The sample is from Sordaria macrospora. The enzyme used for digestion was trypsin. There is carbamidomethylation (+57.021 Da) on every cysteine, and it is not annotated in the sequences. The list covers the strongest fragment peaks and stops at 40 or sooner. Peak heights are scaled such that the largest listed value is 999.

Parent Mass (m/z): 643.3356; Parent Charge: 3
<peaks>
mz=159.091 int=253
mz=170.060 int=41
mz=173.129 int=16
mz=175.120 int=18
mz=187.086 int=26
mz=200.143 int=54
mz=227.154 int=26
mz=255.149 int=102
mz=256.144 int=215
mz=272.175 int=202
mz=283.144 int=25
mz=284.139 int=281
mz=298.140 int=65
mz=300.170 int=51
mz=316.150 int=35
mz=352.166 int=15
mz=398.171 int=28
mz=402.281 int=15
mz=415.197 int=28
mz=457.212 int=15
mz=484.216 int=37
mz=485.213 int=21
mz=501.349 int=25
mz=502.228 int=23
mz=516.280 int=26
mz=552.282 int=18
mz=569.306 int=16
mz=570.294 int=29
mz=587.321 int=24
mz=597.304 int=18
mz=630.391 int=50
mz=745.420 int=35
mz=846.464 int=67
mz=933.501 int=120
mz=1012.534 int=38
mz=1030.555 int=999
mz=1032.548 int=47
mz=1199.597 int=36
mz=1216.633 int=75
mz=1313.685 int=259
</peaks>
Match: WLDSIPWPSTDEVKVR [near certain]
Modifications: none; Chemical formula: C89H134N22O26; Theoretical neutral mass: 1926.9840 Da; Error: +0.5 ppm; Matched intensity: 85%; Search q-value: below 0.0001; Protein match: 2',3'-cyclic-nucleotide 3'-phosphodiesterase (SMACR_03260, A0A8S9A1P6); Precursor neutral mass: 1926.985 Da; Order not fixed by the main ion series: W1-L2, K14-V15
Fragment annotation: 175.120: y1 | 402.281: y3 | 501.349: y4 | 630.391: y5 | 745.420: y6 | 846.464: y7 | 933.501: y8 | 1030.555: y9 | 1216.633: y10 | 1313.685: y11 | 300.170: b2 | 415.197: b3 | 502.228: b4 | 1012.534: y9-H2O | 1199.597: y10-NH3 | 484.216: b4-H2O | 597.304: b5-H2O | 272.175: a2 | 256.144: int PW-CO | 284.139: int PW | 298.140: int LDS-H2O | 316.150: int LDS | 159.091: immonium W